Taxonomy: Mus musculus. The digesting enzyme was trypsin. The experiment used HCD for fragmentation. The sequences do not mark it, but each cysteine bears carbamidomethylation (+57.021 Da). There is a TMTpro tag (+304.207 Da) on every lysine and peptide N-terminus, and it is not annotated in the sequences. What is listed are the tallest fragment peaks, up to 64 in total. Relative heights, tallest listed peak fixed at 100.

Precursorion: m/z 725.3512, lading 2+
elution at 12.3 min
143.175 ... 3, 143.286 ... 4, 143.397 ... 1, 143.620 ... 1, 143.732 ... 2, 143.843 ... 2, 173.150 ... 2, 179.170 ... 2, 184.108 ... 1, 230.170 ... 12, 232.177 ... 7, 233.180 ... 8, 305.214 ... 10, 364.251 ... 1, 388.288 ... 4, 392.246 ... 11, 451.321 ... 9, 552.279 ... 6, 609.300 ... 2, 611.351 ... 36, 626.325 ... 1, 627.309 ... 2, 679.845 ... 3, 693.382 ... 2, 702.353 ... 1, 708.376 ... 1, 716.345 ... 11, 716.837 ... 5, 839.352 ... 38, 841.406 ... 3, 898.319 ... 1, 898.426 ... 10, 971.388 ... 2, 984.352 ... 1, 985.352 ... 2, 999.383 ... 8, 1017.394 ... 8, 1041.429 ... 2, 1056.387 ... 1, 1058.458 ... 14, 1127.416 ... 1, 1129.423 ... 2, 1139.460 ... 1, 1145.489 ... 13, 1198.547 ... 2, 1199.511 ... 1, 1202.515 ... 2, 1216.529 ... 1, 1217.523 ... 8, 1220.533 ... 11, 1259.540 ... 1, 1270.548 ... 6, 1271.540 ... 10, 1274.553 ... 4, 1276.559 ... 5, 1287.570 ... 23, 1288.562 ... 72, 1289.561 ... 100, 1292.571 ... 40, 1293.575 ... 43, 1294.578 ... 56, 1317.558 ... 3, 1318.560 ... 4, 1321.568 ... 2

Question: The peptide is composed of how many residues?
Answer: The peptide is 7 residues long.

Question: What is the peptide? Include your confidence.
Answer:
  SCGDDCK (95%)

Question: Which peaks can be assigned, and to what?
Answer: [(305.214, "intact tag"), (364.251, "a1"), (392.246, "b1"), (451.321, "y1"), (552.279, "b2"), (609.300, "b3"), (611.351, "y2"), (716.345, "precursor-H2O^2"), (716.837, "precursor-NH3^2"), (839.352, "b5"), (841.406, "y4"), (898.426, "y5"), (971.388, "a6"), (999.383, "b6"), (1041.429, "y6-NH3"), (1058.458, "y6")]

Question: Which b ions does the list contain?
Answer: b1, b2, b3, b5 and b6.

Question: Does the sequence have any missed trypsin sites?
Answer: No missed cleavages.